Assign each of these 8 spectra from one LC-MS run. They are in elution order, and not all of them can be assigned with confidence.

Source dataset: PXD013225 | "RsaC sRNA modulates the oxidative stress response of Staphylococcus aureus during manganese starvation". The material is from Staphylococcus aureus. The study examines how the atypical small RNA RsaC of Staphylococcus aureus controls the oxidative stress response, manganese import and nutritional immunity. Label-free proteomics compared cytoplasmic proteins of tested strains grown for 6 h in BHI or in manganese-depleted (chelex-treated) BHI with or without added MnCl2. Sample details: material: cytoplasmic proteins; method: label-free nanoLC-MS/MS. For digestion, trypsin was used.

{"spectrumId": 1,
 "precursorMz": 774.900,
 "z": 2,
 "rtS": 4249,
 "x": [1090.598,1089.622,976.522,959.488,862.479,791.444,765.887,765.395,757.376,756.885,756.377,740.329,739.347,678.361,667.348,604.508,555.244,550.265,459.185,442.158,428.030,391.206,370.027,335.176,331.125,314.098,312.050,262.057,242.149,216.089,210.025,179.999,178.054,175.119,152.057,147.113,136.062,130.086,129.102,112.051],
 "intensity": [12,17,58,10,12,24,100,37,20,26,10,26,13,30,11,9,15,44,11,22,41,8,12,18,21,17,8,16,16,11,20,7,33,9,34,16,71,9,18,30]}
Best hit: QSDQLNALKSQGMK picked at isotope +1 (confident, 99%)
Formula: C63H110N20O23S | Calculated monoisotopic mass: 1546.7773 Da | Backbone bonds with an ion: 9 of 13 | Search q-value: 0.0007 | Measured neutral mass: 1547.785 Da (M+1 peak)
What each peak is:
mz,ion
129.102,y1-H2O
130.086,y1-NH3
147.113,y1
242.149,int QL
314.098,b3-NH3
331.125,b3
335.176,y3
442.158,b4-NH3
459.185,b4
550.265,y5
555.244,b5-NH3
678.361,y6
740.329,b7-NH3
765.395,p-H2O 2+
765.887,p-NH3 2+
791.444,y7
862.479,y8
959.488,y9-NH3
976.522,y9

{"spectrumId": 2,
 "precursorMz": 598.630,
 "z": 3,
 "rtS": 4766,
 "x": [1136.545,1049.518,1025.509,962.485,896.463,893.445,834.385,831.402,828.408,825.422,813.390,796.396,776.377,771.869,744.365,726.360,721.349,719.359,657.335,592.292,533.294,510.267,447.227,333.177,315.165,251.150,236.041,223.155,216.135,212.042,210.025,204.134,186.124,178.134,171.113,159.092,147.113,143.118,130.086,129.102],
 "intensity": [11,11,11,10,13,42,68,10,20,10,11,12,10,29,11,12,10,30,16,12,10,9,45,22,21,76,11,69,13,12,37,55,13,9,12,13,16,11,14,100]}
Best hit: HLTGTFSSKN[Deamidated]GETVEGK picked at isotope +1 (fairly confident, 90%)
Formula: C76H121N21O29 | Calculated monoisotopic mass: 1791.8639 Da | Backbone bonds with an ion: 13 of 16 | Measured neutral mass: 1792.868 Da (M+1 peak)
What each peak is:
mz,ion
129.102,y1-H2O
130.086,y1-NH3
147.113,y1
186.124,y2-H2O
204.134,y2
216.135,int SK
223.155,a2
251.150,b2
315.165,y3-H2O
333.177,y3
510.267,b5
533.294,y5
592.292,p-H2O 3+
657.335,b6
719.359,y7
721.349,y14 2+
726.360,b7-H2O
744.365,b7
771.869,y15 2+
813.390,b8-H2O
828.408,y16 2+
831.402,b8
834.385,y8
962.485,y9
1049.518,y10
1136.545,y11

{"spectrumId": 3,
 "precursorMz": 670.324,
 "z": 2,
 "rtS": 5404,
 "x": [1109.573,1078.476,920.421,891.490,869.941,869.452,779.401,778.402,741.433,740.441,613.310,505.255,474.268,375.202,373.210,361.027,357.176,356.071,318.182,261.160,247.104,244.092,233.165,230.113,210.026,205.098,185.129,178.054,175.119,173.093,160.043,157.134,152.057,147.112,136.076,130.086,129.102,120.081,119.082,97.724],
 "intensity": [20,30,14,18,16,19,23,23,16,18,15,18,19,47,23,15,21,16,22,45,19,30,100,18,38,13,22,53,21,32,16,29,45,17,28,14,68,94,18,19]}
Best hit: IFGTAEDMVKNN picked at isotope +1 (confident, 99%)
Formula: C57H91N15O20S | Calculated monoisotopic mass: 1337.6286 Da | Backbone bonds with an ion: 6 of 11 | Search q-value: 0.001 | Measured neutral mass: 1338.633 Da (M+1 peak)
What each peak is:
mz,ion
120.081,F immonium
230.113,int GTA
233.165,a2
247.104,y2
261.160,b2
318.182,b3
375.202,y3
474.268,y4
920.421,y8
1078.476,y10

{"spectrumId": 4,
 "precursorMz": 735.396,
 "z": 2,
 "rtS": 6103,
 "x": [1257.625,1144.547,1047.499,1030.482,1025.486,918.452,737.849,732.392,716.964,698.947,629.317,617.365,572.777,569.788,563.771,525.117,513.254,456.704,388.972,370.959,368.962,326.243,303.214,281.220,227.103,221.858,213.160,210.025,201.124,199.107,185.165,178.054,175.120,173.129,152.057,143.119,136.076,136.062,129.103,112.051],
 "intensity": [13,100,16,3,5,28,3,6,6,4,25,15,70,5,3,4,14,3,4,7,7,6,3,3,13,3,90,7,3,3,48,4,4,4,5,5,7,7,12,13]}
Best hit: IVLPEGEDERVLT (confident, 99%)
Formula: C64H108N16O23 | Calculated monoisotopic mass: 1468.7773 Da | Backbone bonds with an ion: 7 of 12 | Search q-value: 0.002 | From protein: Phosphate acetyltransferase (pta, P65862) | Location: 19-31 | Measured neutral mass: 1468.777 Da | Termini: one end was not made by the enzyme
What each peak is:
mz,ion
185.165,a2
199.107,int PE-CO
213.160,b2
227.103,int PE
326.243,b3
563.771,y10-H2O 2+
569.788,b10 2+
572.777,y10 2+
617.365,y5
629.317,y11 2+
732.392,y6
918.452,y8
1030.482,y9-NH3
1047.499,y9
1144.547,y10
1257.625,y11

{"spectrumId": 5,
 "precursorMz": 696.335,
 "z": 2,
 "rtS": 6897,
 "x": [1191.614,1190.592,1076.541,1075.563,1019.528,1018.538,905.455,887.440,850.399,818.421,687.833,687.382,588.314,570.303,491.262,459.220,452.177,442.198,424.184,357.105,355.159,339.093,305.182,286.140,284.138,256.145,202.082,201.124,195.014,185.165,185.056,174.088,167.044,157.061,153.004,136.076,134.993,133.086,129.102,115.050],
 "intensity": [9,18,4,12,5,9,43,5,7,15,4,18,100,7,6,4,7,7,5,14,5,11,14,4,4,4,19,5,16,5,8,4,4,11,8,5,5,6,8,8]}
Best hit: SNN[Deamidated]GLSMVPWGTK (confident, 99%)
Formula: C60H94N16O20S | Calculated monoisotopic mass: 1390.6551 Da | Backbone bonds with an ion: 9 of 12 | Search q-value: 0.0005 | Measured neutral mass: 1390.655 Da
What each peak is:
mz,ion
129.102,y1-H2O
174.088,a2
185.056,b2-NH3
201.124,int LS
202.082,b2
256.145,int PW-CO
284.138,int PW
286.140,int N[Deamidated]GL
305.182,y3
357.105,b4-NH3
491.262,y4
570.303,y5-H2O
588.314,y5
687.382,y6
818.421,y7
887.440,y8-H2O
905.455,y8
1018.538,y9
1075.563,y10
1190.592,y11

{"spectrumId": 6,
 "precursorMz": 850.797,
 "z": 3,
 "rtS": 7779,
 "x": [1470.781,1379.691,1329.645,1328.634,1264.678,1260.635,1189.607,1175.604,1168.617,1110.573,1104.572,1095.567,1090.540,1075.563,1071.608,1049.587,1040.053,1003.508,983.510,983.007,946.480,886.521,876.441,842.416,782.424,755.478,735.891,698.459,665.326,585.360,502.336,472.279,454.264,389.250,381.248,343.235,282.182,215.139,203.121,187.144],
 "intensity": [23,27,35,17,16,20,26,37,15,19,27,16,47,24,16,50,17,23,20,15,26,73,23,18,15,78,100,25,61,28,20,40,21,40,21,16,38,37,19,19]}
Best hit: LTKELTLGNTVDNTYMGPVINKK picked at isotope +1 (tentative, 55%) / LTKELTLGN[Deamidated]TVDNTYMGPVINKK (tentative, 40%)
From protein: 1-pyrroline-5-carboxylate dehydrogenase (rocA, P63939) | Location: 343-365 | Measured neutral mass: 2549.369 Da (M+1 peak)
What each peak is for the first candidate:
mz,ion
187.144,a2
215.139,b2
343.235,b3
389.250,y3
454.264,b4-H2O
472.279,b4
502.336,y4
585.360,b5
698.459,y6
755.478,y7
886.521,y8
983.007,y18 2+
983.510,y18 2+ 13C
1049.587,y9
1071.608,b10
1095.567,y20-NH3 2+
1264.678,y11
1379.691,y12

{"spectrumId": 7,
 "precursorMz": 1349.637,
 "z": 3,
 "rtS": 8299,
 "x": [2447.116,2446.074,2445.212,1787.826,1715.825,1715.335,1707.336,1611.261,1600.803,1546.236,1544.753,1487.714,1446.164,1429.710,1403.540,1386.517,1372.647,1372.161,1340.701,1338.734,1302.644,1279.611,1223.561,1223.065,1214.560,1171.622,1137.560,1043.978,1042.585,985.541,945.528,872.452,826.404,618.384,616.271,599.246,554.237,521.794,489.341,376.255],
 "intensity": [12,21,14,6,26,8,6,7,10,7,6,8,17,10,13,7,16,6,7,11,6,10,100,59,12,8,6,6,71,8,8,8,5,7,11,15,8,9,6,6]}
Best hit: ASQTNNPLESLFGGAIPN[Deamidated]FGQNNEDEEEPPTEEIKTK picked at isotope +1 (leaning, 75%) / ASQTNNPLESLFGGAIPNFGQN[Deamidated]NEDEEEPPTEEIKTK picked at isotope +1 (doubtful, 10%)
From protein: ATP-dependent protease ATPase subunit HslU (hslU, P63796) | Location: 147-183 | Measured neutral mass: 4045.889 Da (M+1 peak)
What each peak is for the first candidate:
mz,ion
376.255,y3
489.341,y4
521.794,y9 2+
599.246,b6-NH3
616.271,b6
618.384,y5
826.404,b8
945.528,y8
1042.585,y9
1043.978,y18 2+
1137.560,b11-H2O
1171.622,y10
1214.560,y21-H2O 2+
1223.561,y21 2+
1302.644,b12
1372.647,y25 2+
1429.710,y12
1446.164,y26 2+
1487.714,b15
1544.753,y13
1546.236,y28 2+
1600.803,b16
1715.825,y31 2+
1787.826,y15
2446.074,y21

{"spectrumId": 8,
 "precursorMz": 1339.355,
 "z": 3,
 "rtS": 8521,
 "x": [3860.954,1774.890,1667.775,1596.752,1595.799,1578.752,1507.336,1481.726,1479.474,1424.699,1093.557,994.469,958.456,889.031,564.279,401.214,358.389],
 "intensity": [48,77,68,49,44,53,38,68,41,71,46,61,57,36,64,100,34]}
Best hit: TLVYPGFATDLQQPITPLLFMAN[Deamidated]GPSFVTDTIYPER picked at isotope +2 (tentative, 60%)
Measured neutral mass: 4015.043 Da (M+2 peak)
What each peak is:
mz,ion
401.214,y3
564.279,y4
994.469,y8
1093.557,y9
1424.699,y12
1481.726,y13
1578.752,y14-H2O
1596.752,y14
1667.775,y15